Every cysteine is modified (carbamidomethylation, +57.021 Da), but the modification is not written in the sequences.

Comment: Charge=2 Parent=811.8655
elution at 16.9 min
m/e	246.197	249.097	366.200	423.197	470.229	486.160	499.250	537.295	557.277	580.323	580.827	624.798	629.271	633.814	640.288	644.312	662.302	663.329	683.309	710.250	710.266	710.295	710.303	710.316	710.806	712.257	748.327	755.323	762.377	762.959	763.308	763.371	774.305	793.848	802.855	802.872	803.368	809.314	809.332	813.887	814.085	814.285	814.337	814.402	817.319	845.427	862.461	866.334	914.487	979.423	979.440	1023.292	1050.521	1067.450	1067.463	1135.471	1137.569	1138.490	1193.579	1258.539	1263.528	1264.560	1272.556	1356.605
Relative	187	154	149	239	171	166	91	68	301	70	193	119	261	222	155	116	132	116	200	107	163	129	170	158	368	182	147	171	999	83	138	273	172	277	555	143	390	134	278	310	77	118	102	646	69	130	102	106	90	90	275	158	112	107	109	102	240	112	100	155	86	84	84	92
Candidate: IY(ph)ESHVGISSHEGK
Estimated confidence: firm
PTMs: phosphorylation on Y2
Molecular formula: C67H104N19O26P
Share of listed intensity explained: 32%
Cleavages seen: 11 of 13
Protein: 1,4-alpha-glucan-branching enzyme (GBE1, Q04446)
Protein's organism: Homo sapiens
Observed mass: 1621.716 Da
Residues whose order the peaks leave open: H11-E12, G13-K14
Identified fragments: 470.229 y4; 486.160 b3; 557.277 y5; 624.798 y12-18^2; 633.814 y12^2; 644.312 y6; 710.250 b5; 710.303 b12^2; 755.323 y13^2; 802.855 parent-18^2; 809.332 b6; 814.402 y8; 866.334 b7; 979.423 b8; 1050.521 y10; 1135.471 b10-18; 1137.569 y11; 1272.556 b11-18

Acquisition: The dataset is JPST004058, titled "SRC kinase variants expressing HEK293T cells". The biological source of the sample is Homo sapiens. The sample: strain: HEK293T; material: cell lysate; extract: TiO2 phosphopeptide enrichment. Digest: trypsin.